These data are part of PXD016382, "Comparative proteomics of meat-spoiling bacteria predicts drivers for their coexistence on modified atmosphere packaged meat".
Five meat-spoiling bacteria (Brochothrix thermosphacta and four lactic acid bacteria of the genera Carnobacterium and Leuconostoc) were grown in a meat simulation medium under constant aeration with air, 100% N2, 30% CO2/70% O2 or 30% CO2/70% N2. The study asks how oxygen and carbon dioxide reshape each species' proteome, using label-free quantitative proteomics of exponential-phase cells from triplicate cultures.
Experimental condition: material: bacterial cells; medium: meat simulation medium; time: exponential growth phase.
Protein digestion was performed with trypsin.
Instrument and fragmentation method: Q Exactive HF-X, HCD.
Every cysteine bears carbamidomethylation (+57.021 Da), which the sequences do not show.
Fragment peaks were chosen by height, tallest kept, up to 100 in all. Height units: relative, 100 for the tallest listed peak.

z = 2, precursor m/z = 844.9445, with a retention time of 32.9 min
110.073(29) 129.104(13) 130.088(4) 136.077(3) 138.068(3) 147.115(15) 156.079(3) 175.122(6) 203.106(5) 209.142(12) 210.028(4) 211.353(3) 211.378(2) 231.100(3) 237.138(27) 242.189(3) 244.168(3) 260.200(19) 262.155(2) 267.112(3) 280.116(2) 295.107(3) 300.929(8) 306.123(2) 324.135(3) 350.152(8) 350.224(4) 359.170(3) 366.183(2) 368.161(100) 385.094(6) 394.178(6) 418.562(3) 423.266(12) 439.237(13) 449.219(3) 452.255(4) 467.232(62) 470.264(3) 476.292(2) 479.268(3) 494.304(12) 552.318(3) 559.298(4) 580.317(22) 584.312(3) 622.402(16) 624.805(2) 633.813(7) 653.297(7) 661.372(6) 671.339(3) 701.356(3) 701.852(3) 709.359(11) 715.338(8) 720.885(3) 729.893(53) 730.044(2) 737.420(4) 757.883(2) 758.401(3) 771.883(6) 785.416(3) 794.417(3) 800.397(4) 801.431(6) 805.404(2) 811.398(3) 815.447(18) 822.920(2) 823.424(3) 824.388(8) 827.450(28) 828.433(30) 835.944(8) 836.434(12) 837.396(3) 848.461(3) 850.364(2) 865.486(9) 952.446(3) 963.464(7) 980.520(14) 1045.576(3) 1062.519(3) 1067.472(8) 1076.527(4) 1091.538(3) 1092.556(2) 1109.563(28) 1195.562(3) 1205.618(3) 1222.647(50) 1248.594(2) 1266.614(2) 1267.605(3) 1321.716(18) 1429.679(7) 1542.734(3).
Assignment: TEHVIEDQDKAYLK 0.99
Chemical formula: C74H117N19O26
Monoisotopic mass: 1687.8417 Da
Intensity explained: 73%
Cleavages seen: 13 of 13
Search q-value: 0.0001
Source protein: Pyruvate kinase (pyk, A0A1D2LXA8)
Location: 336-349
Species: Brochothrix thermosphacta
Residues the ladder does not order: none
Peak identities: {"110.073": "Imm-H", "129.104": "y1-18", "130.088": "y1-17", "136.077": "Imm-Y", "147.115": "y1", "203.106": "a2", "209.142": "internal HV-28", "231.100": "b2", "237.138": "internal HV", "242.189": "y2-18", "260.200": "y2", "267.112": "internal EH", "350.152": "b3-18", "350.224": "internal HVI", "366.183": "internal EHV", "368.161": "b3", "423.266": "y3", "439.237": "a4", "449.219": "b4-18", "467.232": "b4", "476.292": "y4-18", "479.268": "internal EHVI", "494.304": "y4", "552.318": "a5", "580.317": "b5", "622.402": "y5", "624.805": "b11-18(2+)", "633.813": "b11(2+)", "709.359": "b6", "715.338": "b12(2+)", "720.885": "y12-18(2+)", "729.893": "y12(2+)", "737.420": "y6", "771.883": "b13(2+)", "785.416": "y13-18(2+)", "794.417": "y13(2+)", "824.388": "b7", "836.434": "prec-17(2+)", "848.461": "y7-17", "865.486": "y7", "952.446": "b8", "980.520": "y8", "1067.472": "b9", "1109.563": "y9", "1195.562": "b10", "1205.618": "y10-17", "1222.647": "y10", "1248.594": "b11-18", "1266.614": "b11", "1321.716": "y11", "1429.679": "b12"}